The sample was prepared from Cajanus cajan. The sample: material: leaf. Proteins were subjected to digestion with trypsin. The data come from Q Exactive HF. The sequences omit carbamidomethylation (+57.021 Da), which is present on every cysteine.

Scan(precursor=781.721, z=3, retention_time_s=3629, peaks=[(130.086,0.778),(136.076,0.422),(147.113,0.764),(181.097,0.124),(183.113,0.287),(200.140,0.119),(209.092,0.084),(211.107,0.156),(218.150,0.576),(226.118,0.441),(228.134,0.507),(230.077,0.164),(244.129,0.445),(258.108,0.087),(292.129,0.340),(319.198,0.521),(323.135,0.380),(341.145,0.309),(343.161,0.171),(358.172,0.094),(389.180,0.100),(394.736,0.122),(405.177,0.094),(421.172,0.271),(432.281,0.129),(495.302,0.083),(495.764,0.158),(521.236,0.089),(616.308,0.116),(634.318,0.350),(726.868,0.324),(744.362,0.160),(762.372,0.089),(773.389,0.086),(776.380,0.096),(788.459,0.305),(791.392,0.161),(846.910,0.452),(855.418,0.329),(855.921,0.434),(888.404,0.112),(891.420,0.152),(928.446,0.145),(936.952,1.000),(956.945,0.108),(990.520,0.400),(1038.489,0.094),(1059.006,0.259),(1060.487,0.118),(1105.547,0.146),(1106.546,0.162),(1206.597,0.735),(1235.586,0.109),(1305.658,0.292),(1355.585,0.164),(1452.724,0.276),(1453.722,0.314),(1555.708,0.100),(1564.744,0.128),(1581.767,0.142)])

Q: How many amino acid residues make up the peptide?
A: 20 amino acid residues.

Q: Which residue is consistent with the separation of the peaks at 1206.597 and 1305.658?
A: Here the gap is 99.061, a match for valine (V) with its residue mass of 99.068.

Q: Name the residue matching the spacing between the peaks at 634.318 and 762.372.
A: Gap: 128.054 | Match: glutamine (Q) | Residue mass: 128.059

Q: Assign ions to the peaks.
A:
* 936.95 = y16++
* 130.09 = y1-NH3
* 147.11 = y1
* 1206.60 = y11
* 218.15 = y2
* 319.20 = y3
* 228.13 = b2
* 846.91 = y15-NH3++
* 244.13 = int DK
* 855.92 = y15++ iso1
* 136.08 = imm(Y)
* 990.52 = y9
* 634.32 = b5
* 292.13 = int YQ
* 855.42 = y15++
* 726.87 = y13++
* 1453.72 = y13 iso1
* 788.46 = y7
* 1305.66 = y12
* 1452.72 = y13
* 421.17 = int YQE
* 343.16 = b3
* 230.08 = int ND
* 1106.55 = y10 iso1
* 791.39 = y14++
* 744.36 = b6-H2O
* 495.76 = y9++
* 211.11 = b2-NH3
* 891.42 = b7
* 1105.55 = y10
* 928.45 = y16-NH3++
* 1581.77 = y14
* 432.28 = y4
* 1564.74 = y14-NH3
* 394.74 = y7++
* 200.14 = a2
* 616.31 = b5-H2O
* 358.17 = int NDK
* 1038.49 = b8
* 405.18 = int QEF
* 762.37 = b6
* 521.24 = int NDKY
* 258.11 = int QE

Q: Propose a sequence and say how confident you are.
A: LNDKYQEFVTDSDREALTAK, probability 99%